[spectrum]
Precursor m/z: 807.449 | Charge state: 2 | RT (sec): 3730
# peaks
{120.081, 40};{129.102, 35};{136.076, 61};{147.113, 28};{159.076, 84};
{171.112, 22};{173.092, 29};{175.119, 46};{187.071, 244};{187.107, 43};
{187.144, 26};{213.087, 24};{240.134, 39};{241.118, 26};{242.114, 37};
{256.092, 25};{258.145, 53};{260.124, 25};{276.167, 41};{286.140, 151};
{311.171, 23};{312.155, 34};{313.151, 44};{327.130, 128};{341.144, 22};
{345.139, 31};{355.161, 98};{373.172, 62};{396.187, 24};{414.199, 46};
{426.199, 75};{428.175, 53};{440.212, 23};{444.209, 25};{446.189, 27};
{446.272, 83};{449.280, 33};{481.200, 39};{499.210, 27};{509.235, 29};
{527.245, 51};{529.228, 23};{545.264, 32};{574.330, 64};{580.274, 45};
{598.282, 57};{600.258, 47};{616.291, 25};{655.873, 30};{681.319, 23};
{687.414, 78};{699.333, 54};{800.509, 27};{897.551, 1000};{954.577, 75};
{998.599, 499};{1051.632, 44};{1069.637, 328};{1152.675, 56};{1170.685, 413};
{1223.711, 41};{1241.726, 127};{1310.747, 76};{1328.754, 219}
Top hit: DAVSATATPILQGITR, 99%
Modifications: none; Elemental formula: C69H120N20O24; Backbone bonds with an ion: 12 of 15; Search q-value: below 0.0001; Protein: DNA-directed RNA polymerase subunit beta' (rpoC, A0ABY0U333); Protein positions: 1339-1354; Residues the ladder does not order: D1-A2, P9-I10, G13-I14
Fragment annotation:
175.119  y1
276.167  y2
446.272  y4
574.330  y5
687.414  y6
897.551  y8
449.280  y8++
998.599  y9
1069.637  y10
1170.685  y11
1241.726  y12
1328.754  y13
187.071  b2
286.140  b3
373.172  b4
444.209  b5
616.291  b7
1051.632  y10-H2O
1152.675  y11-H2O
1223.711  y12-H2O
1310.747  y13-H2O
655.873  y13-H2O++
355.161  b4-H2O
426.199  b5-H2O
527.245  b6-H2O
598.282  b7-H2O
699.333  b8-H2O
159.076  a2
258.145  a3
171.112  int. AV
173.092  int. AT
187.107  int. VS
242.114  int. SAT-H2O
260.124  int. SAT

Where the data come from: The material is from Maribacter sp. MAR_2009_72. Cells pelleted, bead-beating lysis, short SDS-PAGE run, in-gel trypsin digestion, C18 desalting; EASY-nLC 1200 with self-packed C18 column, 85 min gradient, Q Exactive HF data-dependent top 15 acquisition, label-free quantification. Experimental condition: strain: MAR_2009_72 (DSM 29384); material: cells; medium: HaHa_100V with 0.3 g/L casamino acids; treatment: galactose; dose: 2 g/L; time: harvest at OD600 0.25. Proteolysis was carried out with trypsin. The instrument was Q Exactive HF, and the fragmentation method was HCD.